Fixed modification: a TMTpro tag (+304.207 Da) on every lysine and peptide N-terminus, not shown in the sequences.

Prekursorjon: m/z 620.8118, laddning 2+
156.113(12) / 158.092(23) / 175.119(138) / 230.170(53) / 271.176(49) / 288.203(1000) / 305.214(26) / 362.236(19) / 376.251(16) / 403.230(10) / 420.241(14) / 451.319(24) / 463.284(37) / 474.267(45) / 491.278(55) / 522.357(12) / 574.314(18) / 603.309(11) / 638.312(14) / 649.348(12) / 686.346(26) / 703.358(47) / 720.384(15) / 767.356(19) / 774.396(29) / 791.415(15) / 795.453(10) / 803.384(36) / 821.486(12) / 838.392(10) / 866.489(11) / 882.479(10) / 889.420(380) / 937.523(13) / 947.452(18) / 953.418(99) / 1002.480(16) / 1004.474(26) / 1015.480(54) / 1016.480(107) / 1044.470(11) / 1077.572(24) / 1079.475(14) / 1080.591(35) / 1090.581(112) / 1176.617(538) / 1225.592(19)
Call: GEM[+15.9949]EADIR [confident]
Modifications: oxidation on M3
Calculated monoisotopic mass: 1239.6090 Da
Mass error: +0.0 ppm
Cleavages seen: 7 of 7
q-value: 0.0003
Precursor neutral mass: 1239.609 Da
Fragment ions: {"y1 +R": 175.12, "y2 +I": 288.20, "y3 +D": 403.23, "y4 +A": 474.27, "y5 +E": 603.31, "b1 +G": 362.24, "b2 +E": 491.28, "b3 +M[+15.9949]": 638.31, "b4 +E": 767.36, "b5 +A": 838.39, "b6 +D": 953.42, "y1-NH3": 158.09, "y2-NH3": 271.18, "y6-CH4SO": 686.35, "b3-CH4SO": 574.31, "b4-CH4SO": 703.36, "b5-CH4SO": 774.40, "b6-CH4SO": 889.42, "a2": 463.28, "whole tag": 305.21}

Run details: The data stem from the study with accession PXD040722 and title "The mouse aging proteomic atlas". Sample: Mus musculus. Conditions of this sample: strain: C57BL/6J; genotype: wild type; mixed in run: ages 6, 15, 24 and 30 months. Enzyme used for proteolysis: trypsin. MS instrument: Orbitrap Fusion Lumos.